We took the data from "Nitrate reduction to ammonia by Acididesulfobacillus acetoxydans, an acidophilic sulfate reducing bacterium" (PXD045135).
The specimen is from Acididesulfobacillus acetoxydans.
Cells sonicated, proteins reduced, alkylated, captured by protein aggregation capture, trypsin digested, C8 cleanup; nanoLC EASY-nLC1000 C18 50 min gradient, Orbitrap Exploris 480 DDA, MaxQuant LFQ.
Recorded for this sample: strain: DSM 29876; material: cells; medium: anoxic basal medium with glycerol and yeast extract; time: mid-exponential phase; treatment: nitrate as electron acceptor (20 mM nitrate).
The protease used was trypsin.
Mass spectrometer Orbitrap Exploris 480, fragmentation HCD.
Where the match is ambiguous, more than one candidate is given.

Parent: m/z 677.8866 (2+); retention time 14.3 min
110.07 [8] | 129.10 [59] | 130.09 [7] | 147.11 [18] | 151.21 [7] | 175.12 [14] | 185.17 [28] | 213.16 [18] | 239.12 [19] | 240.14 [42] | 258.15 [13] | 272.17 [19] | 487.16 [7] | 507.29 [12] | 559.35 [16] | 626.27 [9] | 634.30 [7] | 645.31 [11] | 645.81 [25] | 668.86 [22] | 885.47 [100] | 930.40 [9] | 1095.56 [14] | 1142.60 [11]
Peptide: LVEKPGGDLGEIK (confidence 99%)
Modified residues: none
Molecular formula: C60H103N15O20
Monoisotopic mass: 1353.7504 Da
Error: +6.1 ppm
Explained intensity: 68%
Cleavages seen: 6 of 12
Protein match: Tetratricopeptide repeat protein (DEACI_1935, A0A8S0WY42)
Residues: 76-88
Organism: Acididesulfobacillus acetoxydans
Stretches of unproven order: L1-V2, P5-D8, L9-E11
Fragment annotation:
147.11	y1 +K
559.35	y5
885.47	y9
507.29	y10++ +K
1142.60	y11 +E
213.16	b2 +LV
1095.56	b11
129.10	y1-H2O
130.09	y1-NH3
185.17	a2
240.14	EK-H2O internal
258.15	EK internal